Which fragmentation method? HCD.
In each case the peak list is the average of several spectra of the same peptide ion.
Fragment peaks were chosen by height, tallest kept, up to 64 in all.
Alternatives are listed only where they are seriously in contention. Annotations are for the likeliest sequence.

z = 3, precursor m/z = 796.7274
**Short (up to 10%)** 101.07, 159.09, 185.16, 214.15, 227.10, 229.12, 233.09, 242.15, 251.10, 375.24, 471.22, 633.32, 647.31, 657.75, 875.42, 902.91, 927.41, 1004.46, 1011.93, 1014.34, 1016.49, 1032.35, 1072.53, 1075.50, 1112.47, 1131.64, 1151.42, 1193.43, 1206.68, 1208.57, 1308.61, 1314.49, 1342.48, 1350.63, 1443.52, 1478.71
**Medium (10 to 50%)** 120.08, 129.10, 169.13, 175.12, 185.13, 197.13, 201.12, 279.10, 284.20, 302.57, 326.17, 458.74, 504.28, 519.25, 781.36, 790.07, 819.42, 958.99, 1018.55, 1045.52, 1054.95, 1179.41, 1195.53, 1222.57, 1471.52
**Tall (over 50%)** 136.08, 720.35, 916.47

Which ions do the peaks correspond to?
175.12	y(1)
519.25	y(4)
647.31	y(5)
875.42	y(7)
1004.46	y(8)
1075.50	y(9)
1222.57	y(10)
1350.63	y(11)
1478.71	y(12)
958.99	y(16)++
1016.49	y(17)++
229.12	b(2)
201.12	a(2)
326.17	int PEV
101.07	immonium Q
120.08	immonium F

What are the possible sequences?
DIQDPEVIKQFAEEVQTENR, confident

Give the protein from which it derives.
Bifunctional uridylyltransferase/uridylyl-removing enzyme (glnD, P27249), residues 567 to 586.

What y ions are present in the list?
y1, y4, y5, y7, y8, y9, y10, y11, y12, y16 and y17.

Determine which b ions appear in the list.
b2.

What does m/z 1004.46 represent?
You are looking at y(8) at m/z 1004.46, which corresponds to the last 8 residues (EEVQTENR), charge 1+.